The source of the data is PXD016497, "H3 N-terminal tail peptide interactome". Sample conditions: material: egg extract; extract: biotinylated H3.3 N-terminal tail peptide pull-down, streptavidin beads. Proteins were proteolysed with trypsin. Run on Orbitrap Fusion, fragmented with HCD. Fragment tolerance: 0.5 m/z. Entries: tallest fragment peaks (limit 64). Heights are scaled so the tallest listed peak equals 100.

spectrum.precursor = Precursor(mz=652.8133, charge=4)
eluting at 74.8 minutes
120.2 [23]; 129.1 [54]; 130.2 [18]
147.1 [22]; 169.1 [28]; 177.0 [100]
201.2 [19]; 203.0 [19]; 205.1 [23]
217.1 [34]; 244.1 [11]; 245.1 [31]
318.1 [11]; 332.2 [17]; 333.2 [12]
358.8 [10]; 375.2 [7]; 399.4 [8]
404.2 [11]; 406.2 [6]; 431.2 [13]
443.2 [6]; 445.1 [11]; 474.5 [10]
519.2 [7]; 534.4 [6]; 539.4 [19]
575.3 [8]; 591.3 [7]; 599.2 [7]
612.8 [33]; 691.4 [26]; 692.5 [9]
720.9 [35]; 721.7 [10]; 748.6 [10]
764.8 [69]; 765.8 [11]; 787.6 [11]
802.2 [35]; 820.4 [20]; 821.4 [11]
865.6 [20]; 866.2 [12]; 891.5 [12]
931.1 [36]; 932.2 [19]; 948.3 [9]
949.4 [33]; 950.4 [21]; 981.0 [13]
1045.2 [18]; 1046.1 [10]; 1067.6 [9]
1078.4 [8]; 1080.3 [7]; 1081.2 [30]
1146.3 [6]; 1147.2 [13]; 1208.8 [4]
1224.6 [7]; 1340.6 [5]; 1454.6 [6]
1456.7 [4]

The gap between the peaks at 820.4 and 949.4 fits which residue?
It works out to 129.0, which fits glutamate (E) (residue mass 129.0).

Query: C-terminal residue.
K, that is, lysine.

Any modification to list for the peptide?
The answer is no.

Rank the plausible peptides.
{"GFIMAEVMKFDDFKEEGTEASVK": "very high"}

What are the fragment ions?
a2 177.0 | y20³⁺ 764.8 | y1-H2O 129.1 | y16²⁺ 931.1 | y21³⁺ 802.2 | y19³⁺ 720.9 | y9 949.4 | y11²⁺ 612.8 | y7 691.4 | b2 205.1 | immonium F 120.2 | y1 147.1 | y9 iso1 950.4 | y15²⁺ 865.6 | y8 820.4 | y10²⁺ 539.4 | y18²⁺ 1045.2 | y3 333.2 | b3 318.1 | y4 404.2 | y8 iso1 821.4 | y7 iso1 692.5 | y19²⁺ 1080.3 | y11 1224.6 | y20²⁺ 1146.3 | y13 1454.6

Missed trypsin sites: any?
The count is 2, after K9 and K14.